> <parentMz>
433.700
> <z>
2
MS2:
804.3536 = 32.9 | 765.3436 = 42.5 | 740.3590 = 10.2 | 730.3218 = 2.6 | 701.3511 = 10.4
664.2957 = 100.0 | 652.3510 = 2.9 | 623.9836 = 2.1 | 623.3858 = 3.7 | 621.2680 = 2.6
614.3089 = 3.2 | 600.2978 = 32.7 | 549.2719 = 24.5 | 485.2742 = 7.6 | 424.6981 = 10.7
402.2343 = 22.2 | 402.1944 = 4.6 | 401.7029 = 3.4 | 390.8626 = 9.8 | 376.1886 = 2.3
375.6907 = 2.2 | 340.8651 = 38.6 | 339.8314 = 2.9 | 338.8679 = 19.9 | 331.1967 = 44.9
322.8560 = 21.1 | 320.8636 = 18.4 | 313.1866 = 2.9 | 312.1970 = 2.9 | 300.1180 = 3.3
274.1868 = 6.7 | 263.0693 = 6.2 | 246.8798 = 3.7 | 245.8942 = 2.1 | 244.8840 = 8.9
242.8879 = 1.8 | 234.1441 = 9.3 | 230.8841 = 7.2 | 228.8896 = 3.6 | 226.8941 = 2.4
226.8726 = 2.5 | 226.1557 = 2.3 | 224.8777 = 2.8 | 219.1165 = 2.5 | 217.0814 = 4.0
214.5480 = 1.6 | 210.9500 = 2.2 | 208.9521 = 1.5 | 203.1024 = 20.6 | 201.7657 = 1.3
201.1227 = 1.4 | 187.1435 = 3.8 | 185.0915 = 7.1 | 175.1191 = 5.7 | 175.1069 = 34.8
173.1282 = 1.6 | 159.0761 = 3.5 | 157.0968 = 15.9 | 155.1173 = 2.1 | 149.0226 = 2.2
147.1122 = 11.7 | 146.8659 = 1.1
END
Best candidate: TTDM(+15.99)APSK [near certain, 99%]
Calculated mass: 865.3851 Da
Share of listed intensity explained: 58%
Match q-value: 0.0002
Stretches of unproven order: none
Annotation: 147.1122 (y1), 175.1069 (a2), 185.0915 (b2-18), 203.1024 (b2), 217.0814 (int TD), 234.1441 (y2), 263.0693 (int DM(+15.99)), 300.1180 (b3-18), 313.1866 (y3-18), 331.1967 (y3), 401.7029 (p-64^2), 402.2343 (y4), 424.6981 (p-18^2), 485.2742 (y5-64), 549.2719 (y5), 600.2978 (y6-64), 664.2957 (y6), 765.3436 (y7)

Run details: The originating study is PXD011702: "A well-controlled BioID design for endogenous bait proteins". The sample under study is from Homo sapiens. Proteins were proteolysed with trypsin. Note that the instrument was Q Exactive. These are deconvoluted peaks, so an ion of higher charge, the precursor included, can appear at its 1+ m/z.